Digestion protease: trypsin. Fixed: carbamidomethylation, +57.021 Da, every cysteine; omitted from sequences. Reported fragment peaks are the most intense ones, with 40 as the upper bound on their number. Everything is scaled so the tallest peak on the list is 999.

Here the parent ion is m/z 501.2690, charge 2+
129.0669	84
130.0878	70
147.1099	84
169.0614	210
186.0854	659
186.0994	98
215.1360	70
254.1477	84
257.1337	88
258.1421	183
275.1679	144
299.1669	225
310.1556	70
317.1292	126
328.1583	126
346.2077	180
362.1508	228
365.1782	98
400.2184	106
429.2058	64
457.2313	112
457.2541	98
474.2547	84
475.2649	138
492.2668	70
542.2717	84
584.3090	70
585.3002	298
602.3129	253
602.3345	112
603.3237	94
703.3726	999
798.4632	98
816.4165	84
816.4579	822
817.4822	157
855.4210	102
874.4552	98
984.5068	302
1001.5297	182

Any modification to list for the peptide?
Negative.

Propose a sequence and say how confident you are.
GQLTQQAQK, 0.99

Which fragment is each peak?
y1 +K 147.1099
y2 +Q 275.1679
y3 +A 346.2077
y4 +Q 474.2547
y5 +Q 602.3345
y6 +T 703.3726
y7 +L 816.4579
b2 +GQ 186.0854
b3 +L 299.1669
b4 +T 400.2184
b8 855.4210
y1-NH3 130.0878
y2-NH3 258.1421
y4-NH3 457.2313
y5-NH3 585.3002
b2-NH3 169.0614
precursor-H2O^2 492.2668
precursor 1001.5297
internal LT 215.1360
internal QQA 328.1583
internal TQQA 429.2058